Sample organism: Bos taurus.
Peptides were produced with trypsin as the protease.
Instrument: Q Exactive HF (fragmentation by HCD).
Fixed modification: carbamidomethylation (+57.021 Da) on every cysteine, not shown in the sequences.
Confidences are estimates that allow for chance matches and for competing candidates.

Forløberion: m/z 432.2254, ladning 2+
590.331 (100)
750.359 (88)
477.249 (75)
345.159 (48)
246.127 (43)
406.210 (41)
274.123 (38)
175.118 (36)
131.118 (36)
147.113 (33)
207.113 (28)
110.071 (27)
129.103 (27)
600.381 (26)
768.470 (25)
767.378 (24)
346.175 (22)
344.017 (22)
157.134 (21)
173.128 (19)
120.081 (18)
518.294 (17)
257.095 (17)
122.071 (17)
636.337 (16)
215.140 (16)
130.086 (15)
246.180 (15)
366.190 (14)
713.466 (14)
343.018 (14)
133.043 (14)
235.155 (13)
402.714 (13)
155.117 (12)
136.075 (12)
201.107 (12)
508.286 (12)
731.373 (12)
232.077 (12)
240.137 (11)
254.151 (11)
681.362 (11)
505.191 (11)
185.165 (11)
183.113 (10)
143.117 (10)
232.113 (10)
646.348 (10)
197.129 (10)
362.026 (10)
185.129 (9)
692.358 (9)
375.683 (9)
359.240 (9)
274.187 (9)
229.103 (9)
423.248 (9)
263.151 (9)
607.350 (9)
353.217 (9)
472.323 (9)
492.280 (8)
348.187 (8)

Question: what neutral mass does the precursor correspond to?
A neutral mass of 862.436 Da follows from (m/z − 1.00728) × 2.

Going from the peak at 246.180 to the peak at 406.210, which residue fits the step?
Delta = 160.030; match: cysteine (C) with carbamidomethylation (residue mass 160.031).

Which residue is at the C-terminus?
K = lysine.

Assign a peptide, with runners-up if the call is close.
LCLACVK
Estimated probability: 99%

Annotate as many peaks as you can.
y1-H2O = 129.103, y1-NH3 = 130.086, imm. C(cam) = 133.043, y1 = 147.113, a2 = 246.127, y2 = 246.180, b2 = 274.123, internal CLA = 345.159, y6²⁺ = 375.683, y3 = 406.210, y4 = 477.249, internal CLAC = 505.191, y5 = 590.331, y6 = 750.359

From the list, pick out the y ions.
y1, y2, y3, y4, y5 and y6.

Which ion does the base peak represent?
The peak at m/z 590.331 belongs to y5, i.e. the last 5 residues (LACVK), charge 1+.

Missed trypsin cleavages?
Missed sites: 0.